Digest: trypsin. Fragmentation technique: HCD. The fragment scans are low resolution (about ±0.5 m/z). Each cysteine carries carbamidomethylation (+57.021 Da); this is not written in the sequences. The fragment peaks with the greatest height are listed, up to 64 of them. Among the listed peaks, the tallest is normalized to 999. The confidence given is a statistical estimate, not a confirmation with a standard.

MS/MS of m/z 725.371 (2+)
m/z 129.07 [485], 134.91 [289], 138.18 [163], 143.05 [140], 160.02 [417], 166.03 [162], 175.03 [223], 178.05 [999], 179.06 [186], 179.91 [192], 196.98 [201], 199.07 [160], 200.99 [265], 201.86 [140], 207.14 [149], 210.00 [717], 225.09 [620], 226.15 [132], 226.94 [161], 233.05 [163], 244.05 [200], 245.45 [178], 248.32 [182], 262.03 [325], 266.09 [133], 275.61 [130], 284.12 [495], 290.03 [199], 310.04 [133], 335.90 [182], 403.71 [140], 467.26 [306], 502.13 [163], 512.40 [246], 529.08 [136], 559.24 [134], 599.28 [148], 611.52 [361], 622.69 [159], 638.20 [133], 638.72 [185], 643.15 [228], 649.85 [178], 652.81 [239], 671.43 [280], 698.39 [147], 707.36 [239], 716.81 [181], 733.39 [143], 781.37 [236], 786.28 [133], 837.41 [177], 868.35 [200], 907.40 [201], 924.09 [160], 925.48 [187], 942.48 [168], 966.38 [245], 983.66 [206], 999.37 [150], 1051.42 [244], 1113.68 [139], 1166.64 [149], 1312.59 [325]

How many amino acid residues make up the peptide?
A total of 12 residues.

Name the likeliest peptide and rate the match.
  HSLEDKLDLDHK (confidence 99%)

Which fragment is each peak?
y2 = 284.12 | y4 = 512.40 | y7 = 868.35 | y8 = 983.66 | y11 = 1312.59 | b2 = 225.09 | b4 = 467.26 | b9 = 1051.42 | b10 = 1166.64 | y1-H2O = 129.07 | y2-H2O = 266.09 | y8-NH3 = 966.38 | b2-H2O = 207.14 | a2 = 196.98 | a3 = 310.04